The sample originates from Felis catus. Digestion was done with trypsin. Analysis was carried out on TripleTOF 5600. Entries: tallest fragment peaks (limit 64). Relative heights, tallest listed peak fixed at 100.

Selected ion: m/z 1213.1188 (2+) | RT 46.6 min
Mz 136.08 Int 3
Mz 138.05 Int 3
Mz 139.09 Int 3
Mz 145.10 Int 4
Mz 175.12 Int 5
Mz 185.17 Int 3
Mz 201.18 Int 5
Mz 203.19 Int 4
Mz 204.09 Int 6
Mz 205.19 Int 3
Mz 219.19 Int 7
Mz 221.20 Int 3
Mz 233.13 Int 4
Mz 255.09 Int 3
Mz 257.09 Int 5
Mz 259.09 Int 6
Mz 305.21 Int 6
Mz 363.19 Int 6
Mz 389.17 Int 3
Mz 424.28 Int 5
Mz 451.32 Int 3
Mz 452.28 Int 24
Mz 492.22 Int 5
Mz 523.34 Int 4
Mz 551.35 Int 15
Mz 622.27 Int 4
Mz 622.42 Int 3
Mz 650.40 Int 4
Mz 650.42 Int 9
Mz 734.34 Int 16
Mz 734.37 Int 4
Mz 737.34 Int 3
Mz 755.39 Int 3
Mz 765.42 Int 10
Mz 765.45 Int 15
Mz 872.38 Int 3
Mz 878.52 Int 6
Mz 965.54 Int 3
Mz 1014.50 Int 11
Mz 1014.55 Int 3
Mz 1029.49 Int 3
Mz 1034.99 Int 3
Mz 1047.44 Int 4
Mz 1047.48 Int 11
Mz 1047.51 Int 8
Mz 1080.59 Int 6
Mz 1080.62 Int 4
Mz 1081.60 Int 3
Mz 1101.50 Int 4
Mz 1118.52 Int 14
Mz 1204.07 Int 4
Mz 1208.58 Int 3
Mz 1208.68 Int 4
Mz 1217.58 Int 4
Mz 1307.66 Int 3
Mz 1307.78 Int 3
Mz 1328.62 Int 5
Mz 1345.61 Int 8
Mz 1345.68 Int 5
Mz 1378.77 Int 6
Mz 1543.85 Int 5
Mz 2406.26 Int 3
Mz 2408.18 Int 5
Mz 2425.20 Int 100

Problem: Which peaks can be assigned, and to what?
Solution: 175.12 y1; 305.21 whole tag; 424.28 a1; 452.28 b1; 492.22 y4; 551.35 b2; 622.42 a3; 650.42 b3; 734.34 y6; 765.45 b4; 878.52 b5; 1047.48 y9; 1080.59 b7; 1101.50 y10-NH3; 1118.52 y10; 1217.58 y11; 1328.62 y12-NH3; 1378.77 b10

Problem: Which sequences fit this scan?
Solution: (itraq8)-FVVDLSDQVAPTDIEEGMR
Match probability: 99%
Not ruled out: none found

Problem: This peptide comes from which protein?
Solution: 26S proteasome regulatory subunit 7 (PSMC2, A0ABI7XUM1), residues 121 to 139.

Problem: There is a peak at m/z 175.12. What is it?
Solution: Peak m/z 175.12 -> y1: the last residue (R), charge 1+.